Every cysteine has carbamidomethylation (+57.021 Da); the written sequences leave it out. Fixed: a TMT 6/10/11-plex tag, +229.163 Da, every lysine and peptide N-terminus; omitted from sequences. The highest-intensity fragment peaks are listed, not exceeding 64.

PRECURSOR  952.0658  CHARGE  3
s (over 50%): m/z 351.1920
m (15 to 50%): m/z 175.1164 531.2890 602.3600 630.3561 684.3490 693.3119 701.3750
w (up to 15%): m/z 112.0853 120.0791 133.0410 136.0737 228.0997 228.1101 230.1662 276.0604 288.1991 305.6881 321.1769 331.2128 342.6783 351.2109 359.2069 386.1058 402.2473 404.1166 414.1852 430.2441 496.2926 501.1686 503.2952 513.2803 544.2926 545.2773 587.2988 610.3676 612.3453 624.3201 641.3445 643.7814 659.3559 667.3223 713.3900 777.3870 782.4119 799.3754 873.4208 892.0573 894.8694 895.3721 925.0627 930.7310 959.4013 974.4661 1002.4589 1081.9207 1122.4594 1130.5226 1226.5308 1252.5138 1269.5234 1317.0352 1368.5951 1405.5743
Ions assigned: y1 (175.1164), y2 (288.1991), y5 (701.3750), y5^2+ (351.1920), y9^2+ (643.7814), y10^2+ (693.3119), y13^2+ (894.8694), b1 (359.2069), b2 (430.2441), b3 (531.2890), b4 (630.3561), b5 (777.3870), y4-17 (587.2988), y5-17 (684.3490), y5-17^2+ (342.6783), y6-17 (799.3754), y8-17 (1122.4594), y9-17 (1269.5234), y10-17 (1368.5951), b3-18 (513.2803), b4-18 (612.3453), b5-64 (713.3900), b6-64 (873.4208), b7-64 (1002.4589), b8-64 (1130.5226), b10-64 (1405.5743), a1 (331.2128), a2 (402.2473), a3 (503.2952), a4 (602.3600), parent-64^3+ (930.7310), internal-CD (276.0604), internal-QCD (404.1166), internal-PCR (414.1852), Imm-R-17 (112.0853), Imm-F (120.0791), Imm-C(cam) (133.0410), Imm-Y (136.0737), intact tag (230.1662), y13^2+ iso1 (895.3721)
Candidate peptides:
#1 EATVM[Oxidation]CEQCDVFYCDPCRLR (near certain)
Modifications: oxidation on M5 | Elemental formula: C114[13C]4H185N32[15N]O39S5 | Calculated monoisotopic mass: 2853.2216 Da | Error: -16.1 ppm | Matched intensity: 81% | Cleavages seen: 11 of 19 | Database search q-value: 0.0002

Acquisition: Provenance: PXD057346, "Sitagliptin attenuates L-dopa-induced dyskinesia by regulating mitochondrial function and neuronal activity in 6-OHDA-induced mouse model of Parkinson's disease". Material from Mus musculus was analysed. Conditions of this sample: run type: fraction series; material: striatum; mixed conditions: vehicle + L-dopa and sitagliptin + L-dopa; fraction: fraction 07. The peptides result from digestion with trypsin. Data were collected with HCD fragmentation on Orbitrap Exploris 240.